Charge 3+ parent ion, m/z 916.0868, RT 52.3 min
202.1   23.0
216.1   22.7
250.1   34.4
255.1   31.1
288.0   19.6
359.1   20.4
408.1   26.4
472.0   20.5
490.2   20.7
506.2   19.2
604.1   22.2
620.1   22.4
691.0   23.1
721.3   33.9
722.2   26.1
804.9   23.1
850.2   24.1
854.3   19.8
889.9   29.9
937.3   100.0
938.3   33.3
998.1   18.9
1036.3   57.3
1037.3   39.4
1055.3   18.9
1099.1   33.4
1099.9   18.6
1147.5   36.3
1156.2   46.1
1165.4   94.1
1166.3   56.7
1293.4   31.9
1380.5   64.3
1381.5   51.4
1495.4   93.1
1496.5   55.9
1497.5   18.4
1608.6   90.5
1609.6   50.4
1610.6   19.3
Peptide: ASNYNSDTDAVIDSKEVSETNFSPR
Confidence in the match: very high, 99%
PTMs: none; Precursor error: +0.7 ppm; Share of listed intensity explained: 78%; Source protein: Plasmodium RESA N-terminal domain-containing protein (PBANKA_1229000, A0A509AMG6); Location: 966-990; Order not fixed by the main ion series: A1-Y4, S6-D7, T8-D9, S23-R25
Assignments:
  359.1 y3
  506.2 y4
  620.1 y5
  721.3 y6
  850.2 y7
  937.3 y8
  1036.3 y9
  1165.4 y10
  1293.4 y11
  1380.5 y12
  691.0 y12^2+
  1495.4 y13
  1608.6 y14
  804.9 y14^2+
  854.3 y15^2+
  889.9 y16^2+
  998.1 y18^2+
  1099.1 y20^2+
  1156.2 y21^2+
  408.1 a4
  938.3 y8 isotope
  1037.3 y9 isotope
  1166.3 y10 isotope
  1381.5 y12 isotope
  1496.5 y13 isotope
  1609.6 y14 isotope

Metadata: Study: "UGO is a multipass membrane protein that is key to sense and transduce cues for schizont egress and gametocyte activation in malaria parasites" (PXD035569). Material from Plasmodium berghei ANKA was analysed. Experimental condition: strain: ANKA; material: purified gametocytes; extract: co-immunoprecipitation, on-bead trypsin digest. The proteins underwent trypsin digestion. Measured on Orbitrap Fusion Lumos. The fragment scans are low resolution (about ±0.5 m/z).